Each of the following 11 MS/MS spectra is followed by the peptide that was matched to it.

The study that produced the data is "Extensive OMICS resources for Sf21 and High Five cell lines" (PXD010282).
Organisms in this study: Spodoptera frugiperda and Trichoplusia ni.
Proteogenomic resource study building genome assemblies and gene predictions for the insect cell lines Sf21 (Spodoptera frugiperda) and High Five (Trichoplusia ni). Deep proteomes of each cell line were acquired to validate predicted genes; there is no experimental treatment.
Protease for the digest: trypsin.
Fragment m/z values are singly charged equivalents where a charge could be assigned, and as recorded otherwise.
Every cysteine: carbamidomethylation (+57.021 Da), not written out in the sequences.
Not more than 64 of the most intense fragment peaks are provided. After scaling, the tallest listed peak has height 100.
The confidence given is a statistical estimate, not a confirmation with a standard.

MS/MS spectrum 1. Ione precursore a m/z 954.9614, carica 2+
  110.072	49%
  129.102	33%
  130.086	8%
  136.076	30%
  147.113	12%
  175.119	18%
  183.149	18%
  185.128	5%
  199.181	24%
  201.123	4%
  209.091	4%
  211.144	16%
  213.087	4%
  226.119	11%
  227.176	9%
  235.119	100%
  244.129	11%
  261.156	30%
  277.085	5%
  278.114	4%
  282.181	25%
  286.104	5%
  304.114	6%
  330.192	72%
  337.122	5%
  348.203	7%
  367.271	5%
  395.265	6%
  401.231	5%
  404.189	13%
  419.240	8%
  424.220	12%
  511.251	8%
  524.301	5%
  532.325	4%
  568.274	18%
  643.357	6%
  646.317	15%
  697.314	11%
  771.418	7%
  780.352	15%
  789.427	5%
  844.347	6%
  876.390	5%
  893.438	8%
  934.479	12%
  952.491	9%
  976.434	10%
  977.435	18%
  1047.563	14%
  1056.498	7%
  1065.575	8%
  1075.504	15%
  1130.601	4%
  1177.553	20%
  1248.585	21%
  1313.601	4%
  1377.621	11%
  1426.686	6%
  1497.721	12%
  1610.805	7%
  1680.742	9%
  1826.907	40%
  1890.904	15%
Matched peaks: [(147.113, "y1"), (261.156, "y2"), (424.220, "y3"), (511.251, "y4"), (568.274, "y5"), (697.314, "y6"), (844.347, "y7"), (235.119, "b2"), (348.203, "b3"), (419.240, "b4"), (532.325, "b5"), (789.427, "b7"), (952.491, "b8"), (1065.575, "b9"), (129.102, "y1-H2O"), (130.086, "y1-NH3"), (244.129, "y2-NH3"), (780.352, "y7-CH4SO"), (893.438, "y8-CH4SO"), (1056.498, "y9-CH4SO"), (1313.601, "y11-CH4SO"), (1426.686, "y12-CH4SO"), (1497.721, "y13-CH4SO"), (1610.805, "y14-CH4SO"), (330.192, "b3-H2O"), (401.231, "b4-H2O"), (643.357, "b6-H2O"), (771.418, "b7-H2O"), (934.479, "b8-H2O"), (1047.563, "b9-H2O"), (183.149, "int(PL-CO)"), (185.128, "int(LA)"), (211.144, "int(PL)"), (277.085, "int(M[Oxidation]E)"), (278.114, "int(YN)"), (282.181, "int(PLA)"), (395.265, "int(PLAL)"), (110.072, "imm H"), (136.076, "imm Y")]
Best hit: HPLALEQYLM[Oxidation]EGSYNK (0.99)
Explained intensity: 68%

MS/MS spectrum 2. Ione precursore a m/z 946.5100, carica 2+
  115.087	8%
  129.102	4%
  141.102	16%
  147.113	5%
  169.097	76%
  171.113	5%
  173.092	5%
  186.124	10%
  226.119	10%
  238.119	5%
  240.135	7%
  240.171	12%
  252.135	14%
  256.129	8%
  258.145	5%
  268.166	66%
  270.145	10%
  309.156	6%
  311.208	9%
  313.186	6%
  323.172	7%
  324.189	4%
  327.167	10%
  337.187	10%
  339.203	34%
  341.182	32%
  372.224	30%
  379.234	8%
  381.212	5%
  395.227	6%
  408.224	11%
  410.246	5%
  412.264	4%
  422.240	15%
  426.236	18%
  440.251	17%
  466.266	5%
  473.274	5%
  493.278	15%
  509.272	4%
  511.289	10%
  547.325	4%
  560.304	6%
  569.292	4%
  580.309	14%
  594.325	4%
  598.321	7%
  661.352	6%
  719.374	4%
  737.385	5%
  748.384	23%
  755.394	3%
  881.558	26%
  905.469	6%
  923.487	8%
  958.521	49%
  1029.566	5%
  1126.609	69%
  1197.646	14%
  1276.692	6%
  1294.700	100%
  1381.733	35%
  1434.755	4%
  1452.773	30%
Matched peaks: [(147.113, "y1"), (372.224, "y3"), (473.274, "y4"), (560.304, "y5"), (661.352, "y6"), (748.384, "y7"), (958.521, "y9"), (1029.566, "y10"), (1126.609, "y11"), (1197.646, "y12"), (1294.700, "y13"), (1381.733, "y14"), (1452.773, "y15"), (173.092, "b2"), (270.145, "b3"), (341.182, "b4"), (440.251, "b5"), (511.289, "b6"), (598.321, "b7"), (129.102, "y1-H2O"), (258.145, "y2-NH3"), (1276.692, "y13-H2O"), (1434.755, "y15-H2O"), (252.135, "b3-H2O"), (323.172, "b4-H2O"), (422.240, "b5-H2O"), (493.278, "b6-H2O"), (580.309, "b7-H2O"), (313.186, "a4"), (141.102, "int(PA-CO)"), (169.097, "int(PA)"), (171.113, "int(AV)"), (226.119, "int(PQ)"), (238.119, "int(ASP-H2O)"), (240.135, "int(APA)"), (256.129, "int(ASP)"), (268.166, "int(PAV)"), (309.156, "int(TPQ-H2O)"), (327.167, "int(TPQ)"), (337.187, "int(PAPA)"), (339.203, "int(PAVA)"), (379.234, "int(PAPI)"), (426.236, "int(PAVAS)"), (466.266, "int(PAPIS)"), (547.325, "int(PAPAPI)")]
Best hit: ATPAVASPAPAPISTSTPQK (0.99)
Explained intensity: 86%

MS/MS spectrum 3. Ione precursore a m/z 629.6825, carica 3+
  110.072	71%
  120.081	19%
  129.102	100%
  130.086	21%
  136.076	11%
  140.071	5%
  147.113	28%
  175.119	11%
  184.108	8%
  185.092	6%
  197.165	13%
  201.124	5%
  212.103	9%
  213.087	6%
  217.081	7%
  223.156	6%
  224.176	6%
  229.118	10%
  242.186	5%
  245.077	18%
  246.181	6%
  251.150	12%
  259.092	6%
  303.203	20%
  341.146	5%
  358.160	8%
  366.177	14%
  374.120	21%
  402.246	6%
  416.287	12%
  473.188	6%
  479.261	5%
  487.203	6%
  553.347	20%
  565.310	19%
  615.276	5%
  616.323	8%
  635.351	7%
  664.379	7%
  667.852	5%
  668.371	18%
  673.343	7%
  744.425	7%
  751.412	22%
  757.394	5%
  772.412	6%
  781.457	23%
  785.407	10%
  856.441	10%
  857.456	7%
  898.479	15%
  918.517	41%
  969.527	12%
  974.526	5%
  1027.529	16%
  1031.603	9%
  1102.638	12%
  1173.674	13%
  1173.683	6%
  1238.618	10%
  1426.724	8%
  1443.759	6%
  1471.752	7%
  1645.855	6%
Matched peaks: [(147.113, "y1"), (246.181, "y2"), (303.203, "y3"), (416.287, "y4"), (553.347, "y5"), (668.371, "y6"), (781.457, "y7"), (918.517, "y8"), (1031.603, "y9"), (1102.638, "y10"), (1173.674, "y11"), (1645.855, "y15"), (242.186, "b2"), (785.407, "b7"), (856.441, "b8"), (969.527, "b9"), (667.852, "b12^2"), (1471.752, "b13"), (129.102, "y1-H2O"), (130.086, "y1-NH3"), (224.176, "b2-H2O"), (1443.759, "a13"), (201.124, "int(LD-CO)"), (217.081, "int(DE-CO)"), (223.156, "int(LH-CO)"), (229.118, "int(LD)"), (245.077, "int(DE)"), (251.150, "int(LH)"), (259.092, "int(EE)"), (358.160, "int(LDE)"), (366.177, "int(HLD)"), (374.120, "int(DEE)"), (473.188, "int(DEEV)"), (479.261, "int(LHLD)"), (487.203, "int(LDEE)"), (110.072, "imm H")]
Best hit: KLDEEVAALHLDHLGVK (0.99)
Explained intensity: 69%

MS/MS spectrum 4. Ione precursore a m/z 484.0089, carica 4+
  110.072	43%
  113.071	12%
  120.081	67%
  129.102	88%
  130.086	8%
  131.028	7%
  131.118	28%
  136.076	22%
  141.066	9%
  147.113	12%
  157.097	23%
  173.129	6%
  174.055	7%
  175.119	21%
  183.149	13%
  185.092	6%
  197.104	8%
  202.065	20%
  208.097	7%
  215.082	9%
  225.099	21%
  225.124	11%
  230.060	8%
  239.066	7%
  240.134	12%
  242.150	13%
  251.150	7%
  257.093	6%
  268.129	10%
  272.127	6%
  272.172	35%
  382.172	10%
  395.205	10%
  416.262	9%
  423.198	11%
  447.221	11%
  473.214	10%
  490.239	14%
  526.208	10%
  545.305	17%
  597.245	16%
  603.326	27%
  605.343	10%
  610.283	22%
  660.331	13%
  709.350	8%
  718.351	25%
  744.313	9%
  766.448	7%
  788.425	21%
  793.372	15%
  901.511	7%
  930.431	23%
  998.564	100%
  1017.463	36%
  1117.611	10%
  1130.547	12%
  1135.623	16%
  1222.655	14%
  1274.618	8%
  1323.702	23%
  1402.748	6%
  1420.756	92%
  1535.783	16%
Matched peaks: [(175.119, "y1"), (416.262, "y3"), (545.305, "y4"), (660.331, "y5"), (788.425, "y6"), (901.511, "y7"), (998.564, "y8"), (1135.623, "y9"), (1222.655, "y10"), (1323.702, "y11"), (1420.756, "y12"), (1535.783, "y13"), (242.150, "b2"), (1117.611, "y9-H2O"), (1402.748, "y12-H2O"), (225.124, "b2-NH3"), (423.198, "int(PTSH)"), (110.072, "imm H")]
Best hit: IQGVDPTSHPIKDELQR (0.99)
Explained intensity: 37%

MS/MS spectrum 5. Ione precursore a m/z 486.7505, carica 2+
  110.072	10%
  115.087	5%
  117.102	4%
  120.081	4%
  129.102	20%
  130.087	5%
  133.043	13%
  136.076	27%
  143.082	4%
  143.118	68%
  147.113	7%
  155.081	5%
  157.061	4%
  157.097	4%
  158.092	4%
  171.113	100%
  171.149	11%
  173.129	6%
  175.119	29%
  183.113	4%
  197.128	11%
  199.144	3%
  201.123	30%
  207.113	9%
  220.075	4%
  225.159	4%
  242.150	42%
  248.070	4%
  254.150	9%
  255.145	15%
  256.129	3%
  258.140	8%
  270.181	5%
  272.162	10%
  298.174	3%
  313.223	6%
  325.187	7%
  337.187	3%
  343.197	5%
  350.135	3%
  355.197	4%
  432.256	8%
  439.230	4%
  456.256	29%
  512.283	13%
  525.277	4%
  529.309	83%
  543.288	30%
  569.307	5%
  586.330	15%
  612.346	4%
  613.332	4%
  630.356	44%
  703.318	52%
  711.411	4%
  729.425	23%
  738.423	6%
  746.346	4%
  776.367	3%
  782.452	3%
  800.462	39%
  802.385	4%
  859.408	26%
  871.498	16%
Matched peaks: [(175.119, "y1"), (456.256, "y4"), (543.288, "y5"), (703.318, "y6"), (802.385, "y7"), (859.408, "y8"), (171.113, "b2"), (270.181, "b3"), (158.092, "y1-NH3"), (255.145, "y2-NH3"), (439.230, "y4-NH3"), (525.277, "y5-H2O"), (143.118, "a2"), (133.043, "imm C(cam)")]
Best hit: LGVCSPSPR (0.99)
Explained intensity: 40%

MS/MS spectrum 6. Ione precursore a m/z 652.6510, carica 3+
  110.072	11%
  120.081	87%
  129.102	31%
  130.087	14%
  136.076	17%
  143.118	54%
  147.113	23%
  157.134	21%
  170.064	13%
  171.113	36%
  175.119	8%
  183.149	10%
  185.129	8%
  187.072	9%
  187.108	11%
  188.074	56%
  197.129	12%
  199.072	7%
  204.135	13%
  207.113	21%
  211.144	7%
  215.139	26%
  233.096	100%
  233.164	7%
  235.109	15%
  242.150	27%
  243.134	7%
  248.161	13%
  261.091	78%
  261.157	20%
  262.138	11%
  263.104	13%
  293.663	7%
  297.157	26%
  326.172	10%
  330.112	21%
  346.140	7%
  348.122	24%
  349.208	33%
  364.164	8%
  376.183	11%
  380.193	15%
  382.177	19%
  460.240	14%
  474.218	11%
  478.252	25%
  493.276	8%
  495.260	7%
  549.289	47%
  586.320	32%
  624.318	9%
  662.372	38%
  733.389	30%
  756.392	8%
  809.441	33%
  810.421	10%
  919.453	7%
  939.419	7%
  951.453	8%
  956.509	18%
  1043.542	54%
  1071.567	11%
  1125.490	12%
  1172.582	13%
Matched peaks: [(147.113, "y1"), (262.138, "y2"), (474.218, "y4"), (756.392, "y7"), (919.453, "y8"), (243.134, "b2"), (129.102, "y1-H2O"), (130.087, "y1-NH3"), (215.139, "a2"), (120.081, "imm F"), (136.076, "imm Y")]
Best hit: ELFDVAAQYYGPKPDDK (0.90)
Explained intensity: 18%

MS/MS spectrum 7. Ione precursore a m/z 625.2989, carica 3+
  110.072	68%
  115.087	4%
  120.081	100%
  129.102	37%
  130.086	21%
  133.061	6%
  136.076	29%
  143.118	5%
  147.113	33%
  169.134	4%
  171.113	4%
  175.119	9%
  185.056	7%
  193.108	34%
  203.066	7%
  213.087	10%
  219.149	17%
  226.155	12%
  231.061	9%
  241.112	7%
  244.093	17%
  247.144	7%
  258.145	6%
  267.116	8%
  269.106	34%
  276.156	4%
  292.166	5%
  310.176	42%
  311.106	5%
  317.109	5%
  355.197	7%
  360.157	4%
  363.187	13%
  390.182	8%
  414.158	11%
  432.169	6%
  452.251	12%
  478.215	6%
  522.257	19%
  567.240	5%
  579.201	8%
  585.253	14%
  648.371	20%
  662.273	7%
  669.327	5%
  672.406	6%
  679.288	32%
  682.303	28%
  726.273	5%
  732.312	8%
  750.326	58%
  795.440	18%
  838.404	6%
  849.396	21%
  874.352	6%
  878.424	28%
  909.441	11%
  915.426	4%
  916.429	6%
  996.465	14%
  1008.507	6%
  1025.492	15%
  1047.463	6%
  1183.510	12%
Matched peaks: [(147.113, "y1"), (276.156, "y2"), (363.187, "y3"), (478.215, "y4"), (679.288, "y6"), (750.326, "y7"), (849.396, "y8"), (996.465, "y9"), (231.061, "b2"), (585.253, "b5"), (682.303, "b6"), (390.182, "b7^2"), (878.424, "b8"), (1025.492, "b9"), (129.102, "y1-H2O"), (130.086, "y1-NH3"), (258.145, "y2-H2O"), (732.312, "y7-H2O"), (567.240, "b5-H2O"), (203.066, "a2"), (143.118, "int(VA-CO)"), (171.113, "int(VA)"), (213.087, "int(DP)"), (219.149, "int(VF-CO)"), (226.155, "int(PK)"), (247.144, "int(VF)"), (317.109, "int(SND)"), (355.197, "int(PKE)"), (452.251, "int(PKEP)"), (648.371, "int(PKEPPV)"), (120.081, "imm F")]
Best hit: DDPKEPPVFVASNDSEK (0.99)
Explained intensity: 57%

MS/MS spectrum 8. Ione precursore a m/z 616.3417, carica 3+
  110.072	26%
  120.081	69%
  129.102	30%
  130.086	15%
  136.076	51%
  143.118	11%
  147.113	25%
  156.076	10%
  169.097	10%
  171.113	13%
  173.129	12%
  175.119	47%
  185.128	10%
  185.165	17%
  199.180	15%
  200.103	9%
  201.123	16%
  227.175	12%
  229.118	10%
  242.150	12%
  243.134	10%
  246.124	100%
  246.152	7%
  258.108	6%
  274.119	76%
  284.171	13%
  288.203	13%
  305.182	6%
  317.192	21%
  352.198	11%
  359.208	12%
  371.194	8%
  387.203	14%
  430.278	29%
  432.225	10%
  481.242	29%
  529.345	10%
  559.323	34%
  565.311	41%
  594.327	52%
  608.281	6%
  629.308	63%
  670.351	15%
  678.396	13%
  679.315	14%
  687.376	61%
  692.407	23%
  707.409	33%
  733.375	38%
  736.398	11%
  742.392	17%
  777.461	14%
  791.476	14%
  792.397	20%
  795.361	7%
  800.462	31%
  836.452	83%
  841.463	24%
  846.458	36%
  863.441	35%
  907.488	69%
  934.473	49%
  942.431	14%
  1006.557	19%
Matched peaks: [(175.119, "y1"), (246.152, "y2"), (317.192, "y3"), (430.278, "y4"), (559.323, "y5"), (687.376, "y6"), (800.462, "y7"), (200.103, "b2"), (608.281, "b6"), (679.315, "b7"), (792.397, "b8"), (863.441, "b9"), (432.225, "b9^2"), (934.473, "b10"), (670.351, "y6-NH3"), (371.194, "int(LQE)"), (110.072, "imm H")]
Best hit: AQAAHEALAALLQELAAR (0.99)
Explained intensity: 26%

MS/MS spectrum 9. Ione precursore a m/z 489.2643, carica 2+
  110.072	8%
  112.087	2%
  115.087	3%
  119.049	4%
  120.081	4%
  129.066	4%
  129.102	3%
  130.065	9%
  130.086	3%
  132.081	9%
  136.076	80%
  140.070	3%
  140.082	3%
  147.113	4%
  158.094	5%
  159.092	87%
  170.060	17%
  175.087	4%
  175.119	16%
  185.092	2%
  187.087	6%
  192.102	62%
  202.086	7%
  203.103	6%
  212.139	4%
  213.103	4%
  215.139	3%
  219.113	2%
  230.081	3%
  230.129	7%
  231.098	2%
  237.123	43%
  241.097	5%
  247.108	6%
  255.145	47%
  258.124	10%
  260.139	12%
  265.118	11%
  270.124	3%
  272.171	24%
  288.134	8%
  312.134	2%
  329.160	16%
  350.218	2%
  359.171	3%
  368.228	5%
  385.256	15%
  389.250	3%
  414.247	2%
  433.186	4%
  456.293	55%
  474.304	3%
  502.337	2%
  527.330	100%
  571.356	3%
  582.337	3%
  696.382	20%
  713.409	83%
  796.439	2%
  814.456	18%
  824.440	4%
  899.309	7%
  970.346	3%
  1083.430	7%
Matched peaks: [(175.119, "y1"), (272.171, "y2"), (385.256, "y3"), (456.293, "y4"), (527.330, "y5"), (713.409, "y6"), (814.456, "y7"), (265.118, "b2"), (158.094, "y1-NH3"), (255.145, "y2-NH3"), (368.228, "y3-NH3"), (696.382, "y6-NH3"), (796.439, "y7-H2O"), (247.108, "b2-H2O"), (433.186, "b3-H2O"), (237.123, "a2"), (230.129, "int(WA-CO)"), (258.124, "int(WA)"), (260.139, "int(TW-CO)"), (270.124, "int(TW-H2O)"), (288.134, "int(TW)"), (329.160, "int(WAA)"), (359.171, "int(TWA)"), (112.087, "imm R-NH3"), (136.076, "imm Y"), (159.092, "imm W")]
Best hit: YTWAALPR (0.99)
Explained intensity: 75%

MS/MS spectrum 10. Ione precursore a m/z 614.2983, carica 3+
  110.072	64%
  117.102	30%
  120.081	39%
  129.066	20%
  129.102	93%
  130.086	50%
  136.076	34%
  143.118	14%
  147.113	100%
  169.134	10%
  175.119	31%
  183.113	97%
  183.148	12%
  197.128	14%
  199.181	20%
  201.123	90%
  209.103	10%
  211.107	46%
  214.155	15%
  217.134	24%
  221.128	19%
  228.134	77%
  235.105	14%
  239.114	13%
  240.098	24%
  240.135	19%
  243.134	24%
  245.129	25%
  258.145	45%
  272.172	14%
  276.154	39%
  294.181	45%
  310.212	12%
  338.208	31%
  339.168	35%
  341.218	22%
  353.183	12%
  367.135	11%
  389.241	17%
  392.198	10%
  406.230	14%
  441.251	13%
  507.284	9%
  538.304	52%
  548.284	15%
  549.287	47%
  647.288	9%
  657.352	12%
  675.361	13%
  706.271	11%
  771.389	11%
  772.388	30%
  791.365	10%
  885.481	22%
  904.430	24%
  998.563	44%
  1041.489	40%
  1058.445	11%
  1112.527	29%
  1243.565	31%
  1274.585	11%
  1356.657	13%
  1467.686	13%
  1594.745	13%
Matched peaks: [(147.113, "y1"), (294.181, "y2"), (441.251, "y3"), (221.128, "y3^2"), (538.304, "y4"), (675.361, "y5"), (904.430, "y7"), (1041.489, "y8"), (1112.527, "y9"), (1243.565, "y10"), (1356.657, "y11"), (129.102, "y1-H2O"), (130.086, "y1-NH3"), (1467.686, "y12-NH3"), (1594.745, "y13-H2O"), (211.107, "b2-H2O"), (339.168, "b3-H2O"), (201.123, "a2"), (209.103, "int(AH)"), (217.134, "int(PF-CO)"), (228.134, "int(VQ)"), (245.129, "int(PF)"), (367.135, "int(HND)"), (392.198, "int(PFF)"), (110.072, "imm H"), (120.081, "imm F")]
Best hit: EVQQIMAHNDHPFFK (0.99)
Explained intensity: 54%

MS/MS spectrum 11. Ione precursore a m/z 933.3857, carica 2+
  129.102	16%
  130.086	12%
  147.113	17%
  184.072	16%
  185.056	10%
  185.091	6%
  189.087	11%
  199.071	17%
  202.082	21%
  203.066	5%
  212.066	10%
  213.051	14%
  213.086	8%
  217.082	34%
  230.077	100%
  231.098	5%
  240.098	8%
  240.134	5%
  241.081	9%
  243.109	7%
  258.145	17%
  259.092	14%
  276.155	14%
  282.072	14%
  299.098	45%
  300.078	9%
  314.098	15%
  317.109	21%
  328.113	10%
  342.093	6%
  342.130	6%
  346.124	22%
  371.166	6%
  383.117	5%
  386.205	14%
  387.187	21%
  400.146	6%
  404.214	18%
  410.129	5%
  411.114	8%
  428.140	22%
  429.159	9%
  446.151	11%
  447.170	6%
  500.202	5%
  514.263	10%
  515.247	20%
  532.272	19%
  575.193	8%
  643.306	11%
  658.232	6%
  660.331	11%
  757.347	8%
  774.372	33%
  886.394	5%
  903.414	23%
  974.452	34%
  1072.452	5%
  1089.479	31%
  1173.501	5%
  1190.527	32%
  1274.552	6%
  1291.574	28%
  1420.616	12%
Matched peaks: [(147.113, "y1"), (276.155, "y2"), (404.214, "y3"), (532.272, "y4"), (660.331, "y5"), (774.372, "y6"), (903.414, "y7"), (974.452, "y8"), (1089.479, "y9"), (1190.527, "y10"), (1291.574, "y11"), (1420.616, "y12"), (230.077, "b2"), (317.109, "b3"), (446.151, "b4"), (575.193, "b5"), (129.102, "y1-H2O"), (130.086, "y1-NH3"), (258.145, "y2-H2O"), (386.205, "y3-H2O"), (387.187, "y3-NH3"), (514.263, "y4-H2O"), (515.247, "y4-NH3"), (643.306, "y5-NH3"), (757.347, "y6-NH3"), (886.394, "y7-NH3"), (1072.452, "y9-NH3"), (1173.501, "y10-NH3"), (1274.552, "y11-NH3"), (212.066, "b2-H2O"), (213.051, "b2-NH3"), (299.098, "b3-H2O"), (428.140, "b4-H2O"), (658.232, "b6-H2O"), (202.082, "a2"), (185.056, "int(DS-H2O)"), (189.087, "int(SE-CO)"), (199.071, "int(SE-H2O)"), (203.066, "int(DS)"), (213.086, "int(ET-H2O)"), (217.082, "int(SE)"), (231.098, "int(ET)"), (241.081, "int(EE-H2O)"), (243.109, "int(NQ)"), (259.092, "int(EE)"), (328.113, "int(SEE-H2O)"), (346.124, "int(SEE)"), (371.166, "int(NQQ)"), (447.170, "int(SEET)")]
Best hit: NDSEETTDAENQQQEK (0.99)
Explained intensity: 87%